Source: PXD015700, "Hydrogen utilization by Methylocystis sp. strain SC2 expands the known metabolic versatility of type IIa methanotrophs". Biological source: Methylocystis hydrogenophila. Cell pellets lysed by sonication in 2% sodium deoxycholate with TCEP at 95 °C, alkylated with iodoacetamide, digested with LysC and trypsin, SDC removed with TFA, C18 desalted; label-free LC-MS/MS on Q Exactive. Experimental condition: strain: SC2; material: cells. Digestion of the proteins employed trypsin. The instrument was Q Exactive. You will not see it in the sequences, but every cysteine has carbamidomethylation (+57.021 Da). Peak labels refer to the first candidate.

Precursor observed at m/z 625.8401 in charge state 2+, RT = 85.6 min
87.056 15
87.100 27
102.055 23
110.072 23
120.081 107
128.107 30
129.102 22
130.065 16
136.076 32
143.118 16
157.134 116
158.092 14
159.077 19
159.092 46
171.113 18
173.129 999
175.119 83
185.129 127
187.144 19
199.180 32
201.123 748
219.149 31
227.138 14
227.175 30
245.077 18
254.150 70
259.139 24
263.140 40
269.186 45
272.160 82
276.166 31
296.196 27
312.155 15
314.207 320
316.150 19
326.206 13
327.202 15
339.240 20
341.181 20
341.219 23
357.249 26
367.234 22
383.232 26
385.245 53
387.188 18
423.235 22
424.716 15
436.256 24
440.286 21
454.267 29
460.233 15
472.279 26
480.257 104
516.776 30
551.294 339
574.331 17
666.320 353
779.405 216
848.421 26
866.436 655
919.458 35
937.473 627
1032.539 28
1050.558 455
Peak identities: y1 at 175.119 | y2 at 276.166 | y3 at 423.235 | y4 at 480.257 | y5 at 551.294 | y6 at 666.320 | y7 at 779.405 | y8 at 866.436 | y9 at 937.473 | y10 at 1050.558 | b2 at 201.123 | b3 at 314.207 | b4 at 385.245 | b5 at 472.279 | y1-NH3 at 158.092 | y2-NH3 at 259.139 | y8-H2O at 848.421 | y8-H2O^2 at 424.716 | y9-H2O at 919.458 | y9-H2O^2 at 460.233 | y10-H2O at 1032.539 | y10-H2O^2 at 516.776 | b3-H2O at 296.196 | b4-H2O at 367.234 | b5-H2O at 454.267 | a2 at 173.129 | a4 at 357.249 | LA-CO internal at 157.134 | AS internal at 159.077 | LA internal at 185.129 | IL-CO internal at 199.180 | IL internal at 227.175 | LAS-H2O internal at 254.150 | LAS internal at 272.160 | SLD internal at 316.150 | ASLD internal at 387.188 | imm. F at 120.081
Suggested sequence: SILASLDAGFTR (confidence 99%)
Modified residues: none
Mass error: -0.8 ppm
Share of listed intensity explained: 90%
Cleavages seen: 10 of 11
Protein match: Protein translocase subunit SecD (secD, A0ABX6EH91)
Position in protein: 452-463
Residues the ladder does not order: S1-I2